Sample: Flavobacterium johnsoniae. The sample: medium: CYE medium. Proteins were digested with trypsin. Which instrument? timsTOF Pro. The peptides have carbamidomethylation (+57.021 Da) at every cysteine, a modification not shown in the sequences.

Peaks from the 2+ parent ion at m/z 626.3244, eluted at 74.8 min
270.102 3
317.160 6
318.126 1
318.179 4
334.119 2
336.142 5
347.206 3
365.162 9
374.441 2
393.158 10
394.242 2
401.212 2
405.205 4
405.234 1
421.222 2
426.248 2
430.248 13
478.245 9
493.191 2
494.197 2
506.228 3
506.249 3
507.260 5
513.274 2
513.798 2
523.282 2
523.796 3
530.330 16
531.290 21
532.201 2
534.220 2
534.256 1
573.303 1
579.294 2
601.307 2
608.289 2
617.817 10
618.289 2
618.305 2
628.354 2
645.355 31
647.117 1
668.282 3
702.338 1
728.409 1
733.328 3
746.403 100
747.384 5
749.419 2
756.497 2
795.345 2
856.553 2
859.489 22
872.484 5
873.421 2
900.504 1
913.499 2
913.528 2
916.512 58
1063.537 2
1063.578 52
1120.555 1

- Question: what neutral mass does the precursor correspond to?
  1250.634 Da [(m/z − 1.00728) × 2].

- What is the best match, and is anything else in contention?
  {"GMFGITDELIR": 0.99}

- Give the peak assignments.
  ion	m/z
b3-H2O+	318.126
internal FGI	318.179
b3+	336.142
a4+	365.162
b4+	393.158
y7++	430.248
a5+	478.245
b5+	506.249
y9-H2O++	523.282
y4+	530.330
precursor-NH3++	617.817
y5+	645.355
y6+	746.403
y7+	859.489
y8+	916.512
y9+	1063.578

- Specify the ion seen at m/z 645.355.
  Ion: y5+. m/z: 645.355. Corresponds to the last 5 residues (DELIR), charge 1+.

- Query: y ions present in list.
  y4, y5, y6, y7, y8 and y9.